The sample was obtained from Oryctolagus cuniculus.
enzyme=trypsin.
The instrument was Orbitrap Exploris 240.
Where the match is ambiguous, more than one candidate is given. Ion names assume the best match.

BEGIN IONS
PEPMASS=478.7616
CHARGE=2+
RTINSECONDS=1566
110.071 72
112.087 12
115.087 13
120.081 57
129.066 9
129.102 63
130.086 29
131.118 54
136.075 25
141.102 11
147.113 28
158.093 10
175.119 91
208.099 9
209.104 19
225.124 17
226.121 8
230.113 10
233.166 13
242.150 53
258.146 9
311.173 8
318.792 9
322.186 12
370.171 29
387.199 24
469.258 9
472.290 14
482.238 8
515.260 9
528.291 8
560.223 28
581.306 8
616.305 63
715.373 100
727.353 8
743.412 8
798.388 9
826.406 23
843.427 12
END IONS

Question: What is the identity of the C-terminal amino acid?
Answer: R = arginine.

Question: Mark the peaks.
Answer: 175.119 y1 +R, 387.199 y3 +PD, 515.260 y4 +Q, 616.305 y5 +T, 715.373 y6 +V, 843.427 y7 +Q, 242.150 b2 +LQ, 158.093 y1-NH3, 370.171 y3-NH3, 826.406 y7-NH3, 225.124 b2-NH3, 226.121 internal-QP, 230.113 internal-TQ, 112.087 imm(R-NH3)

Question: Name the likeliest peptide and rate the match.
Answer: LQVTQPDR
Est. probability: 99%